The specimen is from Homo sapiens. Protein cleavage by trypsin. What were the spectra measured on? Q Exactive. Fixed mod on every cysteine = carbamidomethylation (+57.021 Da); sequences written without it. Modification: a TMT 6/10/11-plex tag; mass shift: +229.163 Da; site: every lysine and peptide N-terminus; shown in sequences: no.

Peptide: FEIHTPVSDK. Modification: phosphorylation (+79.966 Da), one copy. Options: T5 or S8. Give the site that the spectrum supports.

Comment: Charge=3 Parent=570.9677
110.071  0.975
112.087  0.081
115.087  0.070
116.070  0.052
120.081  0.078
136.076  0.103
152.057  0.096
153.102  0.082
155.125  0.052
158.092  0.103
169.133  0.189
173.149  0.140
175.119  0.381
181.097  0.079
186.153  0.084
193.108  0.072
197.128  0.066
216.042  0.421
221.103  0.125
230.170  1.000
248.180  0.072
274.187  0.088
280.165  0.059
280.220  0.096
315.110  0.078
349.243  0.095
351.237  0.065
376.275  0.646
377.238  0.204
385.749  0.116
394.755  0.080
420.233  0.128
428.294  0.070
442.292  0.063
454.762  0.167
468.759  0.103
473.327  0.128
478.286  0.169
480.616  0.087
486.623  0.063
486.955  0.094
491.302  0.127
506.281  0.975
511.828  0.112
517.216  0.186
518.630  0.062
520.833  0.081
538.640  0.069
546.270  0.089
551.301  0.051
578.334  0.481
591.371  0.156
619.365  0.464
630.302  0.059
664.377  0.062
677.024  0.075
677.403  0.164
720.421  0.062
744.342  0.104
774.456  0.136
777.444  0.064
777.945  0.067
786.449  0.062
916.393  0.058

Take y3 at 578.334, y4 at 677.403 and y5 at 774.456: this evidence fits T5 and not S8. Position of the modification: T5. Written out: FEIHT(ph)PVSDK.

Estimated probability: 0.99
Interpreted peaks:
mz,ion
230.17,whole tag
110.07,Imm-H
506.28,b2
376.28,y1
578.33,y3
619.37,b3
377.24,b1
169.13,internal PV-CO
478.29,a2
677.40,y4
591.37,a3
774.46,y5
420.23,b5-H3PO4++
491.30,y2
468.76,b6-H3PO4++
349.24,a1
120.08,Imm-F
197.13,internal PV